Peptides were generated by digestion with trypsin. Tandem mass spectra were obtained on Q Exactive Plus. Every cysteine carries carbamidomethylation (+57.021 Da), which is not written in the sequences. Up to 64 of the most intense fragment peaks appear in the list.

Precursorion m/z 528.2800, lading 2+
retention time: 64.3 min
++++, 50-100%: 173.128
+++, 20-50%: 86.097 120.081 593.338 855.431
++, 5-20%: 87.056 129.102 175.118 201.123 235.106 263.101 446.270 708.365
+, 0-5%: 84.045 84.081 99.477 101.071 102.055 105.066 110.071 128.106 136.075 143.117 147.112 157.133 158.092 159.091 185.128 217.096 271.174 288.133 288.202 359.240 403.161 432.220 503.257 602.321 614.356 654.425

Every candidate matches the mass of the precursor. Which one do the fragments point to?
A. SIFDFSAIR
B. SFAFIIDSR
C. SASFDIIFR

SIFDFSAIR, labeled A. Matched ions (b and y): 8 for A, 2 for B and 1 for C.

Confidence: secure
Annotated peaks: 86.097: imm(L/I), 120.081: imm(F), 157.133: internal AI-CO, 158.092: y1-NH3, 173.128: a2, 175.118: y1, 185.128: internal AI, 201.123: b2, 217.096: internal FS-H2O, 235.106: internal FS, 263.101: internal FD, 271.174: y2-NH3, 288.202: y2, 359.240: y3, 446.270: y4, 593.338: y5, 708.365: y6, 855.431: y7